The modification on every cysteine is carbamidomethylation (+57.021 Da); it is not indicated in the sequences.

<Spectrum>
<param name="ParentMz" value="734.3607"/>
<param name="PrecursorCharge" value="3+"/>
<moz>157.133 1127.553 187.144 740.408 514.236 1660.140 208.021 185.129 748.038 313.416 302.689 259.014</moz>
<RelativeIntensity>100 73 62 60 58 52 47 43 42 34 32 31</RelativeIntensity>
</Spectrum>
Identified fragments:
- 157.13: a2
- 185.13: b2
- 514.24: y4
- 740.41: y6
- 1127.55: y10
Proposed sequence: ALEEGLENFAGCAVIISHDR, 60%

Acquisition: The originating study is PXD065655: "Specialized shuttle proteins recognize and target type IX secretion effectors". Derived from Flavobacterium johnsoniae. Experimental condition: strain: CJ1827 (streptomycin-resistant derivative of ATCC 17061); material: cell lysate; medium: Casitone Yeast Extract (CYE); extract: anti-GFP co-immunoprecipitation after DSSO cross-linking. The proteins were cleaved with trypsin. Data acquired on Q Exactive Plus. The software merged each recognised isotope cluster into one peak at charge 1.